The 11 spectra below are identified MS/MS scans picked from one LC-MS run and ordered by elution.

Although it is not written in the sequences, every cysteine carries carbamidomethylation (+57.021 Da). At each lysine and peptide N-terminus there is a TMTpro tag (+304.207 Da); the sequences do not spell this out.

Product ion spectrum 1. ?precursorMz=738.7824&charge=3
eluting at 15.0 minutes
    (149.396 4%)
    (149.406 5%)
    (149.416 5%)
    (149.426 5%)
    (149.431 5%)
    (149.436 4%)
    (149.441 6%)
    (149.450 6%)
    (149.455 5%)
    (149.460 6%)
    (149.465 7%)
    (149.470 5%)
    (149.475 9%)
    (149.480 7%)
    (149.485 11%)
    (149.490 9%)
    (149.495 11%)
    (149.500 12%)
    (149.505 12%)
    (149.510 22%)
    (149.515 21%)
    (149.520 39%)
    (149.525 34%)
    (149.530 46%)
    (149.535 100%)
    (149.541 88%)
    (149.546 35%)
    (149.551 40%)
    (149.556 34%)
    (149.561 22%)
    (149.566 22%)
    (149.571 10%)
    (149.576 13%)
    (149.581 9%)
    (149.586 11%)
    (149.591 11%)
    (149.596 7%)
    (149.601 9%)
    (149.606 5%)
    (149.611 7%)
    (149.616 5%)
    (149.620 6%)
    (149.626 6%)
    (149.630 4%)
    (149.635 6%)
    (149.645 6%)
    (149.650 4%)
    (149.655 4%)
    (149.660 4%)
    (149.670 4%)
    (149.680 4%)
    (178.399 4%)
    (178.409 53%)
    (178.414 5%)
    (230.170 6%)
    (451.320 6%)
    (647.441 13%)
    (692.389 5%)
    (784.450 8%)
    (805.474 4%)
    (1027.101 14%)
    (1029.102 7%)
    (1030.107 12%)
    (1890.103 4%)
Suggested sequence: TASQLSENKPVK
Confidence in the match: 90%
Matched peaks: y1 (451.320) | y3 (647.441) | b4 (692.389) | b5 (805.474) | b9 2+ (784.450)

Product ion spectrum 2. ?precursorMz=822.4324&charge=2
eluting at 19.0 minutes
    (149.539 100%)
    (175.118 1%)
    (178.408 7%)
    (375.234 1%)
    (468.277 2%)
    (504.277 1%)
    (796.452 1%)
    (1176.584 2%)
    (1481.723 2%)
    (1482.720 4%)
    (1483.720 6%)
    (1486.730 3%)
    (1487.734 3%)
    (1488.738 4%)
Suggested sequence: YSLQNTEESLR
Confidence in the match: 90%
Matched peaks: y1 (175.118) | y3 (375.234) | y4 (504.277) | y10 (1176.584) | b1 (468.277) | b4 (796.452)

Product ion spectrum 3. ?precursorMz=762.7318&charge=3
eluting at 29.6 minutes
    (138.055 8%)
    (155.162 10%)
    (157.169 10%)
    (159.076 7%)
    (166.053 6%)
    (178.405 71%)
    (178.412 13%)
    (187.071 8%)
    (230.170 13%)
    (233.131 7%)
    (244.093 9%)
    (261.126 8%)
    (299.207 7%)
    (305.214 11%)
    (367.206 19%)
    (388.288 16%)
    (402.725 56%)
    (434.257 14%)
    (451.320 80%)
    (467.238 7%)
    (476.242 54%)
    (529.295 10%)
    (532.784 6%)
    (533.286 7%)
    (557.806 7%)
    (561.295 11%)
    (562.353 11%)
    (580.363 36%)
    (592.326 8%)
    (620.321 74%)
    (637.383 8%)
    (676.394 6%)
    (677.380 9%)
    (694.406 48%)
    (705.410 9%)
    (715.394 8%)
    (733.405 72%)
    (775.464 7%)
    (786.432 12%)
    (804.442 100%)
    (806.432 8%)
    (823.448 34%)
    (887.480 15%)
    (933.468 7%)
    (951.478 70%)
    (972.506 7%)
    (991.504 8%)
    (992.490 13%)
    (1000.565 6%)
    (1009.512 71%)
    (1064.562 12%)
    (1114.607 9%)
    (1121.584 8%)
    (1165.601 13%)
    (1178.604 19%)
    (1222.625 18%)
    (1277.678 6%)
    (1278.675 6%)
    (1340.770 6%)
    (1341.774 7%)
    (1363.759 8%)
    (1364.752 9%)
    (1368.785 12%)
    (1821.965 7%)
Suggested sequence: EGEIAM[+15.9949]LGGVGEENEK
Confidence in the match: 99%
Matched peaks: y1 (451.320) | y2 (580.363) | y3 (694.406) | y4 (823.448) | y6 (1009.512) | y8 (1165.601) | y9 (1222.625) | b1 (434.257) | b3 (620.321) | b4 (733.405) | b5 (804.442) | b6 (951.478) | b7 (1064.562) | b8 (1121.584) | b9 (1178.604) | b10 (1277.678) | y2-H2O (562.353) | y3-H2O (676.394) | y3-NH3 (677.380) | y6-H2O (991.504) | y6-NH3 (992.490) | b4-H2O (715.394) | b5-H2O (786.432) | b6-CH4SO (887.480) | b6-H2O (933.468) | b7-CH4SO (1000.565) | b9-CH4SO (1114.607) | a3 (592.326) | a4 (705.410) | int(GE-CO) (159.076) | int(GE) (187.071) | int(M[+15.9949]L-CO) (233.131) | int(EN) (244.093) | int(M[+15.9949]L) (261.126) | cleaved tag (305.214) | b10 13C (1278.675)

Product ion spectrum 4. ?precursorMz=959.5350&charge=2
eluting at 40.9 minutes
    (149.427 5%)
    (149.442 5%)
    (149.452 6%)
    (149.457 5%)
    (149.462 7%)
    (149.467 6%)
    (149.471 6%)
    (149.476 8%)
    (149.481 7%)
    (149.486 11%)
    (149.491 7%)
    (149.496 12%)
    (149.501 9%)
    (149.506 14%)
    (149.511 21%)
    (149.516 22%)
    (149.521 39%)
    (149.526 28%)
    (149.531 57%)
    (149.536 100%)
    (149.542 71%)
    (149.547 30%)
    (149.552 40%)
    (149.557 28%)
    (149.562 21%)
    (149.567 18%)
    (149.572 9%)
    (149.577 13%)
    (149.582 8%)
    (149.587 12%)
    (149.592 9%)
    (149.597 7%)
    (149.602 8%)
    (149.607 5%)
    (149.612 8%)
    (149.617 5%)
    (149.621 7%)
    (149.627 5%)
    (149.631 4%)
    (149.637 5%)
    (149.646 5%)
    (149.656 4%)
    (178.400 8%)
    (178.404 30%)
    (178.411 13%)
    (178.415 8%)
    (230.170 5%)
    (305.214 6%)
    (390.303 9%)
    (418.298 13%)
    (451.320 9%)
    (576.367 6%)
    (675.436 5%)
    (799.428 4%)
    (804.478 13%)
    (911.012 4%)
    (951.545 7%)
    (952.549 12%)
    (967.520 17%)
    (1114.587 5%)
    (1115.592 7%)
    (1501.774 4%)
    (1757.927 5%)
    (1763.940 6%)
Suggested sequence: IGTVEFPASCTK
Confidence in the match: 90%
Matched peaks: y1 (451.320) | y4 (799.428) | y6 (967.520) | y7 (1114.587) | b1 (418.298) | b3 (576.367) | b4 (675.436) | b5 (804.478) | b6 (951.545) | a1 (390.303) | cleaved tag (305.214)

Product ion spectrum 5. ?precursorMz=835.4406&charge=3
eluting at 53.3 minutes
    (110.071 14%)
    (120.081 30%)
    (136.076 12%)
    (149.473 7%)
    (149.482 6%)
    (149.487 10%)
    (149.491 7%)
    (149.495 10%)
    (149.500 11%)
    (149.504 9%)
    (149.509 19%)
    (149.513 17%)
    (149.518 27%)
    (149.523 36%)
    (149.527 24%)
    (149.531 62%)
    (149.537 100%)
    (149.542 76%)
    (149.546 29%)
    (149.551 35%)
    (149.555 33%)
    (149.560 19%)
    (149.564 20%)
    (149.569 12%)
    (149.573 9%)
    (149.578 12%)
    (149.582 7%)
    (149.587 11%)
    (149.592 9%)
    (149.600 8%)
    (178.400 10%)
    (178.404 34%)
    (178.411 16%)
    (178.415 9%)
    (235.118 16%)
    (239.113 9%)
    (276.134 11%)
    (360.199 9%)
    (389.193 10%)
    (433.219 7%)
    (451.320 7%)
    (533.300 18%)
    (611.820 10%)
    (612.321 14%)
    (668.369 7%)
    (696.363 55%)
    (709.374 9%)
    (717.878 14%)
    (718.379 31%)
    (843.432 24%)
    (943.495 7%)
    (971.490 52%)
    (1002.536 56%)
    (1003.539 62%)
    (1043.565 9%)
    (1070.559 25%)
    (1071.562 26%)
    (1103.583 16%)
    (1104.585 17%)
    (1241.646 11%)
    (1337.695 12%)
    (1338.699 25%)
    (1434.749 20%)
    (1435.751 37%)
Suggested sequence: GNGYFQVPPHTPVIFGEAGGR
Confidence in the match: 90%
Matched peaks: y4 (360.199) | y10 (1002.536) | y11 (1103.583) | y13 (1337.695) | y14 (1434.749) | y14 2+ (717.878) | b3 (533.300) | b4 (696.363) | b5 (843.432) | b6 (971.490) | b7 (1070.559) | y12-H2O 2+ (611.820) | a4 (668.369) | a6 (943.495) | int(PPHT) (433.219) | imm(H) (110.071) | imm(F) (120.081) | imm(Y) (136.076) | y12-H2O 2+ 13C (612.321) | y10 13C (1003.539) | b7 13C (1071.562) | y11 13C (1104.585)

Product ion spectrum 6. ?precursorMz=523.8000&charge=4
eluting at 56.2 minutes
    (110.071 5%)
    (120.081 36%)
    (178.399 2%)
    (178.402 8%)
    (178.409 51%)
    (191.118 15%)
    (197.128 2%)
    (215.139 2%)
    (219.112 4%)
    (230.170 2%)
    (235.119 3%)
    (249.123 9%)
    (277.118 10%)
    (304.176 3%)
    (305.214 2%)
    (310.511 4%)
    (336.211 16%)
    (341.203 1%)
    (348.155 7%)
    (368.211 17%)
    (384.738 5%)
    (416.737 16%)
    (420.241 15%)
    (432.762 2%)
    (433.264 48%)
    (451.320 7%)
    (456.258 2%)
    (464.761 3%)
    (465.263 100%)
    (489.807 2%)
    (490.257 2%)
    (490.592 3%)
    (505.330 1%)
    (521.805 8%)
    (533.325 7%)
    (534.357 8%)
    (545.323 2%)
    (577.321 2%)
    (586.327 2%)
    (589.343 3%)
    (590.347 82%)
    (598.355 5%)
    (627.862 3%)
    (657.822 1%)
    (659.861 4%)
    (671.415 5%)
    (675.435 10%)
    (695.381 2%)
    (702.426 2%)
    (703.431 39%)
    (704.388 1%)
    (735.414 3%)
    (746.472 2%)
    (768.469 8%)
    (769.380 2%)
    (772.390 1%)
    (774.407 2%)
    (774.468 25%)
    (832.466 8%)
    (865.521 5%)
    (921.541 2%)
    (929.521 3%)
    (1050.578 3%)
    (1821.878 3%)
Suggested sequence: DLGLAFEIPPHM[+15.9949]K
Confidence in the match: 99%
Matched peaks: y1 (451.320) | y2 (598.355) | y3 (735.414) | y3 2+ (368.211) | y4 (832.466) | y4 2+ (416.737) | y5 (929.521) | y5 2+ (465.263) | y5 3+ (310.511) | y6 2+ (521.805) | y7 2+ (586.327) | y8 2+ (659.861) | y9 2+ (695.381) | b1 (420.241) | b2 (533.325) | b3 (590.347) | b4 (703.431) | b5 (774.468) | b6 (921.541) | b7 (1050.578) | y2-CH4SO (534.357) | y3-CH4SO (671.415) | y3-CH4SO 2+ (336.211) | y4-CH4SO (768.469) | y4-CH4SO 2+ (384.738) | y5-CH4SO (865.521) | y5-CH4SO 2+ (433.264) | y6-CH4SO 2+ (489.807) | y7-H2O 2+ (577.321) | y8-CH4SO 2+ (627.862) | a2 (505.330) | a4 (675.435) | a5 (746.472) | int(AF-CO) (191.118) | int(AF) (219.112) | int(PH) (235.119) | int(FE-CO) (249.123) | int(FE) (277.118) | int(AFE) (348.155) | imm(H) (110.071) | imm(F) (120.081) | cleaved tag (305.214)

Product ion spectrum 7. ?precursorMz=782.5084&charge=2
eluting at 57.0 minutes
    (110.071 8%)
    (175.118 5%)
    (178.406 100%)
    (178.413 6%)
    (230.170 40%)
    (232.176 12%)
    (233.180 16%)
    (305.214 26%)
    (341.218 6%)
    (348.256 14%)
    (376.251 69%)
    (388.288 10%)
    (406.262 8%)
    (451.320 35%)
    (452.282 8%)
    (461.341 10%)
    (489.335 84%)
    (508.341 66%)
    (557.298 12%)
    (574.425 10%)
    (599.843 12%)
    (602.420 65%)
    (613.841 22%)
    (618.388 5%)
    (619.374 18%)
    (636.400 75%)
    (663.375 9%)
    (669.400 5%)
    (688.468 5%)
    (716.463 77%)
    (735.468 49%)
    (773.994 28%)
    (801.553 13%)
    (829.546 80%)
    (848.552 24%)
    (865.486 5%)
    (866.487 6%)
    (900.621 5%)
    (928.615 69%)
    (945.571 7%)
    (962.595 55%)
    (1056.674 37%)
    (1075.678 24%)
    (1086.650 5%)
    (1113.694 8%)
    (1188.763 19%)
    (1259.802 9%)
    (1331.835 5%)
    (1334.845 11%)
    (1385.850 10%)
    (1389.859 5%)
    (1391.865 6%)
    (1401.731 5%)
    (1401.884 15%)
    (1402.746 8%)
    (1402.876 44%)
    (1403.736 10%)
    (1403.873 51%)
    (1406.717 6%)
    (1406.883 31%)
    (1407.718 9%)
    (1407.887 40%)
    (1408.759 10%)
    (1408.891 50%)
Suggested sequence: ALINLVQGK
Confidence in the match: 99%
Matched peaks: y1 (451.320) | y2 (508.341) | y3 (636.400) | y4 (735.468) | y5 (848.552) | y6 (962.595) | y7 (1075.678) | y8 (1188.763) | b1 (376.251) | b2 (489.335) | b3 (602.420) | b4 (716.463) | b5 (829.546) | b6 (928.615) | b7 (1056.674) | b8 (1113.694) | y3-H2O (618.388) | y3-NH3 (619.374) | y6-NH3 (945.571) | a1 (348.256) | a2 (461.341) | a3 (574.425) | a4 (688.468) | a5 (801.553) | a6 (900.621) | prec-NH3 2+ (773.994) | int(LIN) (341.218) | cleaved tag (305.214)

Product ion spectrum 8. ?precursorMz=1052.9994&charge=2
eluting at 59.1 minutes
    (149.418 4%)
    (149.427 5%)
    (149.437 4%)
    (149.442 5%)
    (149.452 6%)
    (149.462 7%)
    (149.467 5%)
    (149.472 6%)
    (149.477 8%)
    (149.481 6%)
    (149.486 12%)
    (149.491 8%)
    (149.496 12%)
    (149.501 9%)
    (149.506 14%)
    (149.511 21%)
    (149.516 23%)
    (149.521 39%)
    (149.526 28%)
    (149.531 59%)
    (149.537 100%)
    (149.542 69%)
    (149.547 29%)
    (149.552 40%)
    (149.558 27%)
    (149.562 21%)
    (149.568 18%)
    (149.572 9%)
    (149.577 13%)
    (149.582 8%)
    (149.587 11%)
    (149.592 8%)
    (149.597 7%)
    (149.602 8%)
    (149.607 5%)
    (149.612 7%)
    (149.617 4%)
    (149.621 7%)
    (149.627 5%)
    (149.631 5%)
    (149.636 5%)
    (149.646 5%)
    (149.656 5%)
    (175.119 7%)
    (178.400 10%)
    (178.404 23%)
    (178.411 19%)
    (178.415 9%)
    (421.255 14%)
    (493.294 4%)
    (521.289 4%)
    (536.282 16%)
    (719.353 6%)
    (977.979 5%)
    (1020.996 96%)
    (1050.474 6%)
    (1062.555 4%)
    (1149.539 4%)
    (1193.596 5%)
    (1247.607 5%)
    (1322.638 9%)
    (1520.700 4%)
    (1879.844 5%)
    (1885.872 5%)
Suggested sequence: SEM[+15.9949]DEMAVQLDDVFR
Confidence in the match: 90%
Matched peaks: y1 (175.119) | y3 (421.255) | y4 (536.282) | y9 (1062.555) | y10 (1193.596) | y11 (1322.638) | b2 (521.289) | y13-CH4SO (1520.700) | b4-CH4SO (719.353) | b7-CH4SO (1050.474) | b8-CH4SO (1149.539) | a2 (493.294) | prec-CH4SO 2+ (1020.996)

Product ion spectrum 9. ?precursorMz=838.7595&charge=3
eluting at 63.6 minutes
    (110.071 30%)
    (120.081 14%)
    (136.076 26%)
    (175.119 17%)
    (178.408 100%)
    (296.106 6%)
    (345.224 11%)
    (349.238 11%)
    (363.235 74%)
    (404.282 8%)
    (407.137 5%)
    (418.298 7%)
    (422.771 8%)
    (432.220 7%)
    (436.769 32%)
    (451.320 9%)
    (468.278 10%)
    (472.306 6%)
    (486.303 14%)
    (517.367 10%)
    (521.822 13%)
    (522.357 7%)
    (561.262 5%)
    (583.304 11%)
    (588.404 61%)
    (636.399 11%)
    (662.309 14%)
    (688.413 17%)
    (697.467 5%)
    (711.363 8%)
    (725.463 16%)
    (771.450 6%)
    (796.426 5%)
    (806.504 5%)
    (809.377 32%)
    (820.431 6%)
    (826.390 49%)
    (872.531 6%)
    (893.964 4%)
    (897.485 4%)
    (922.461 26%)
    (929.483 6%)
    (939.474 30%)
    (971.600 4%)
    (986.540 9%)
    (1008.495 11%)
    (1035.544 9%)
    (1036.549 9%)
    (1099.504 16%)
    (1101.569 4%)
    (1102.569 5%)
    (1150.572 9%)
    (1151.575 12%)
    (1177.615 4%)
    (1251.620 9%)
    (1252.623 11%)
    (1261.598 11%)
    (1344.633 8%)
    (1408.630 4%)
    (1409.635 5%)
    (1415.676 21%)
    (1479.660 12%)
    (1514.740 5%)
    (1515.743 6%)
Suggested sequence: VLAHFVAM[+15.9949]CDTNM[+15.9949]PFVGLR
Confidence in the match: 99%
Matched peaks: y1 (175.119) | y3 (345.224) | y6 (688.413) | b1 (404.282) | b2 (517.367) | b3 (588.404) | b4 (725.463) | b4 2+ (363.235) | b5 (872.531) | b5 2+ (436.769) | b6 (971.600) | b6 2+ (486.303) | b7 2+ (521.822) | y7-CH4SO (771.450) | y9-CH4SO (986.540) | y10-CH4SO (1101.569) | y11-CH4SO (1261.598) | y12-CH4SO (1408.630) | a4 (697.467) | imm(H) (110.071) | imm(F) (120.081) | y10-CH4SO 13C (1102.569) | y12-CH4SO 13C (1409.635)

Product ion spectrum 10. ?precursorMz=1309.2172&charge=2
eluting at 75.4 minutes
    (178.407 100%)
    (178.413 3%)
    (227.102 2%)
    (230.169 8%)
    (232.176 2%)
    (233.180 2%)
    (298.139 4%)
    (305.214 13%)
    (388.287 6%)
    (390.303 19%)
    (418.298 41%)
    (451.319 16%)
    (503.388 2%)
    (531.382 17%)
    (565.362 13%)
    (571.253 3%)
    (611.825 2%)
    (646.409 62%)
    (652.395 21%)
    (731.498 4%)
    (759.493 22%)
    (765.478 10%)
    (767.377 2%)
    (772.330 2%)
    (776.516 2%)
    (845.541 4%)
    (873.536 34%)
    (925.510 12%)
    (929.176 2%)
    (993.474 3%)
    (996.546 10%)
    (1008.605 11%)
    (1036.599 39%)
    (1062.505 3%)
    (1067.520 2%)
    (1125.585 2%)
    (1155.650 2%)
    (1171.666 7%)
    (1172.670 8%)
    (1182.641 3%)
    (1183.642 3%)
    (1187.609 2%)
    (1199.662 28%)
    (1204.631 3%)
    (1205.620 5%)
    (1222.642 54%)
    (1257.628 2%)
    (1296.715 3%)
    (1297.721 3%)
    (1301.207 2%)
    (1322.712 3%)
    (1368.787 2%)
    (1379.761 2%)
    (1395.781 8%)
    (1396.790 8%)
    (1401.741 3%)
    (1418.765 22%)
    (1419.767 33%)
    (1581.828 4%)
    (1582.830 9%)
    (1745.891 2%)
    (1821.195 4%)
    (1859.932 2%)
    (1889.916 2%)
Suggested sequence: IIDINYYPVPEACLSNK
Confidence in the match: 99%
Matched peaks: y1 (451.319) | y2 (565.362) | y3 (652.395) | y4 (765.478) | y5 (925.510) | y6 (996.546) | y7 (1125.585) | y8 (1222.642) | y8 2+ (611.825) | y10 (1418.765) | y11 (1581.828) | b1 (418.298) | b2 (531.382) | b3 (646.409) | b4 (759.493) | b5 (873.536) | b6 (1036.599) | b7 (1199.662) | b8 (1296.715) | b9 (1395.781) | y8-H2O (1204.631) | y8-NH3 (1205.620) | y10-NH3 (1401.741) | b7-NH3 (1182.641) | a1 (390.303) | a2 (503.388) | a4 (731.498) | a5 (845.541) | a6 (1008.605) | a7 (1171.666) | int(PE) (227.102) | int(PEA) (298.139) | int(PEACL) (571.253) | cleaved tag (305.214) | a7 13C (1172.670) | b7-NH3 13C (1183.642) | b8 13C (1297.721) | b9 13C (1396.790) | y10 13C (1419.767)

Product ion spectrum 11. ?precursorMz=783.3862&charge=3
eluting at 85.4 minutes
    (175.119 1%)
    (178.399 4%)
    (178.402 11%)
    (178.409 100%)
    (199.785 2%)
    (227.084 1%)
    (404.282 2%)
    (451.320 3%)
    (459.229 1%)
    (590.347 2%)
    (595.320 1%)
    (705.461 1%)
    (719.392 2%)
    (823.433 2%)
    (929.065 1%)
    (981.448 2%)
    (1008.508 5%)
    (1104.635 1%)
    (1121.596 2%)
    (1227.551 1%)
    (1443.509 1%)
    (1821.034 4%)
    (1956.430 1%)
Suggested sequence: VADEM[+15.9949]DVM[+15.9949]LGQEVGYSIR
Confidence in the match: 90%
Matched peaks: y1 (175.119) | y5 (595.320) | y7 (823.433) | y9 (1008.508) | y10 (1121.596) | b1 (404.282) | b3 (590.347) | b4 (719.392) | b6 (981.448) | b8 (1227.551)

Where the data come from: The origin of the sample is Homo sapiens. The proteins were cleaved with trypsin. Acquisition details: instrument Orbitrap Fusion Lumos, fragmentation HCD.